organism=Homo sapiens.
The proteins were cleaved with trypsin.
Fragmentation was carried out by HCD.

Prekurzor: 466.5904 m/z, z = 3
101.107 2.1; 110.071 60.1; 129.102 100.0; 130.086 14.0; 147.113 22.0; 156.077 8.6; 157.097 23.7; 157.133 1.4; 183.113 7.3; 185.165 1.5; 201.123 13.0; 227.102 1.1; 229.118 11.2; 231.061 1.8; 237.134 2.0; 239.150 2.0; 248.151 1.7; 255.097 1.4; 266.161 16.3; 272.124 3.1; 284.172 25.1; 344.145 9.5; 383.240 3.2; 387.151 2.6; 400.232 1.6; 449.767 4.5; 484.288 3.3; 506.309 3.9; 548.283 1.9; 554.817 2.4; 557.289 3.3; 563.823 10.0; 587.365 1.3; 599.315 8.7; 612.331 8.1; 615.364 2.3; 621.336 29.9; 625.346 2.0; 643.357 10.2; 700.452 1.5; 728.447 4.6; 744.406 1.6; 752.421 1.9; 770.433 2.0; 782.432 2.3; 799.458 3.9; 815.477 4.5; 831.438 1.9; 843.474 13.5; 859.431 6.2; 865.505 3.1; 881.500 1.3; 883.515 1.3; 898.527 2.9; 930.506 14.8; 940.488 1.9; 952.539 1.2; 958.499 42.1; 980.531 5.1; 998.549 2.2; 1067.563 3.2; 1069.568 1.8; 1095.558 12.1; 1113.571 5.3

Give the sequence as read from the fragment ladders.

Precursor m/z 466.5904 at 3+ works out to 1396.749 Da neutral mass.

y series (read from the C-terminus; start 19.018, water plus a proton):
y1 147.113: +128.095 = K
y2 284.172: +137.059 = H
y3 383.240: +99.068 = V
y5 643.357: +260.117 = a gap that could be L/I + M(+15.99), or P + Y
y6 799.458: +156.101 = R
y7 898.527: +99.069 = V
From the end of the y ladder to the whole peptide (MH+): 499.23 = residues left unassigned

From a start of one proton (1.007), the b ions read from the N-terminal end:
b 157.097: +156.090 = a gap that could be R, or G + V
b 272.124: +115.027 = D
b 387.151: +115.027 = D

Given the precursor mass, the b ion at 387.151 and the y ion at 898.527 break bonds that are 113.09 apart: L/I

These steps get as far as [156.090 Da]DDLVR[260.117 Da]VHK, leaving the gaps open. Each L may be isoleucine.

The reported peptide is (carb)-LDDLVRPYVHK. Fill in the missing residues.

(carb)-L accounts for the 156.090 gap (calc. 156.090).
PY accounts for the 260.117 gap (calc. 260.116).
The peptide's calculated mass is 1396.746 Da.

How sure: 0.99
Peaks accounted for:
imm(K): 101.107
imm(H): 110.071
a1: 129.102
y1-NH3: 130.086
y1: 147.113
b1: 157.097
int(DL-CO): 201.123
int(DL): 229.118
int(DD): 231.061
int(VH): 237.134
y2-H2O: 266.161
b2: 272.124
y2: 284.172
int(DDL): 344.145
y3: 383.240
b3: 387.151
y6^2: 400.232
y7^2: 449.767
int(DLVR): 484.288
y8^2: 506.309
y9-H2O^2: 554.817
y9^2: 563.823
y10-H2O^2: 612.331
y10^2: 621.336
y5: 643.357
y6-NH3: 782.432
y6: 799.458
y7-NH3: 881.500
y7: 898.527